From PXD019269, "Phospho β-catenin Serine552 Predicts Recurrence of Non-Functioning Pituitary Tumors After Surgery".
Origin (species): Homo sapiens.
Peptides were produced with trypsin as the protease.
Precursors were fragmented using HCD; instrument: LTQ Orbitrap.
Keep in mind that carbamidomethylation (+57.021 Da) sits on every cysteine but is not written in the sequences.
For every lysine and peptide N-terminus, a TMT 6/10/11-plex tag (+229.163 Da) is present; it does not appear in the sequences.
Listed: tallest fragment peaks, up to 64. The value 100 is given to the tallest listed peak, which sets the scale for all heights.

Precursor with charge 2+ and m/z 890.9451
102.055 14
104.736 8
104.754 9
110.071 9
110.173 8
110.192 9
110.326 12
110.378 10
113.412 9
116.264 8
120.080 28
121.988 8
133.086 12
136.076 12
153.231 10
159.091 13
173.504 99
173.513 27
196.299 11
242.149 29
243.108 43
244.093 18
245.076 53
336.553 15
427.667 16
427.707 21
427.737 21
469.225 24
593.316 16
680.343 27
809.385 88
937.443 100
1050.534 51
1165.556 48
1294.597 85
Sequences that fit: {"DFTSEQIDEILQN": "99%"}
Formula: C74[13C]4H122N17[15N]O29 | Mass error: +1.5 ppm | Intensity explained: 62% | Bonds covered: 7 of 12 | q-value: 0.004 | Protein's organism: Homo sapiens | Specificity: one end was not made by the enzyme | Stretches of unproven order: D1-T3, I10-N13
Assigned peaks: 593.316 (b3) | 680.343 (b4) | 809.385 (b5) | 937.443 (b6) | 1050.534 (b7) | 1165.556 (b8) | 1294.597 (b9) | 243.108 (y2-H2O) | 244.093 (y2-NH3) | 242.149 (int. QI) | 245.076 (int. DE) | 102.055 (imm. E) | 120.080 (imm. F)